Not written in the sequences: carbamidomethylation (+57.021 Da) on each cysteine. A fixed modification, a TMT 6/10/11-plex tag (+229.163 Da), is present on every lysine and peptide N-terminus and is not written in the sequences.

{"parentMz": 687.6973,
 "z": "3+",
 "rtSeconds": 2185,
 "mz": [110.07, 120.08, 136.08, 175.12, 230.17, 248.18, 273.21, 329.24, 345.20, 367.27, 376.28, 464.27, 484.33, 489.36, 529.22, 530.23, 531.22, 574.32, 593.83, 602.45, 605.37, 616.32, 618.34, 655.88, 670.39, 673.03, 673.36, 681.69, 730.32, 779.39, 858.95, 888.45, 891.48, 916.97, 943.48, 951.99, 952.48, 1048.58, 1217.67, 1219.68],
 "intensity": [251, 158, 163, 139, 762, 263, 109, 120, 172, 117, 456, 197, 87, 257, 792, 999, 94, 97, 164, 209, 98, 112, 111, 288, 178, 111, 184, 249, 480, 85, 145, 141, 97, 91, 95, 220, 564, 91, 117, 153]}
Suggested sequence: DSSVQEATSTSDILK with a sodium ion in place of a proton (+21.982 Da); the site is not settled
Confidence: probable, 90%
Ion assignments:
230.17,intact tag
376.28,y1+
489.36,y2+
681.69,p-H2O+++
464.27,y6++
345.20,b1+
593.83,y9++
858.95,y14++
618.34,b4+

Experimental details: Taxonomy: Rattus norvegicus. Experimental condition: material: adenohypophysis; multiplexed conditions: negative control and GnRH (gonadorelin) treated. Proteins were cut into peptides with trypsin. Which instrument and fragmentation? Q Exactive HF and HCD.